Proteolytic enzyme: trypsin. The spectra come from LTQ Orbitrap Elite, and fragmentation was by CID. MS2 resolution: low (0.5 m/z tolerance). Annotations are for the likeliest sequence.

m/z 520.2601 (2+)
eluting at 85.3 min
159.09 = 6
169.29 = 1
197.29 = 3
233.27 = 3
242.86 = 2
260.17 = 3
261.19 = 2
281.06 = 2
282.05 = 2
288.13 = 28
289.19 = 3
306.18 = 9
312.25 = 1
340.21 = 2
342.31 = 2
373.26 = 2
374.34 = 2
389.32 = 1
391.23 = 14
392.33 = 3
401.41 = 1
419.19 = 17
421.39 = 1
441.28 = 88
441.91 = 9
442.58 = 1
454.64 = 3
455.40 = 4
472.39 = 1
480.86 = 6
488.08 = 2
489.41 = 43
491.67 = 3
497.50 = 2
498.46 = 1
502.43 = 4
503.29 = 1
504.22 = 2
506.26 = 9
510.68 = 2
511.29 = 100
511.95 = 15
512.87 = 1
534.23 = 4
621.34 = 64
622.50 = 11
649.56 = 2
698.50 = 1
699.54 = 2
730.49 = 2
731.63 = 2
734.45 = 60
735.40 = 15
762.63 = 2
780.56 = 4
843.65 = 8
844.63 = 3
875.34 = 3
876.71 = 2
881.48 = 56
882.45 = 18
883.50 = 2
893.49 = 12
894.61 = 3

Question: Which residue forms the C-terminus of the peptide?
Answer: Lysine, K.

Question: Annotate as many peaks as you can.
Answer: y2 +LK (260.17) | y3 +M (391.23) | y4 +D (506.26) | y5 +D (621.34) | y6 +I (734.45) | y7 +F (881.48) | y7 2+ (441.28) | b2 +GT (159.09) | b3 +F (306.18) | b4 +I (419.19) | b5 +D (534.23) | b8 +DML (893.49) | y3-H2O (373.26) | y3-NH3 (374.34) | b3-H2O (288.13) | b8-H2O (875.34) | prec-H2O 2+ (511.29) | y3 13C (392.33) | y5 13C (622.50) | y6 13C (735.40) | y7 13C (882.45) | b8 13C (894.61)

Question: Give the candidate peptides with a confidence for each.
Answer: GTFIDDMLK
Estimated confidence: secure

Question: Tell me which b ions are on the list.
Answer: b2, b3, b4, b5 and b8.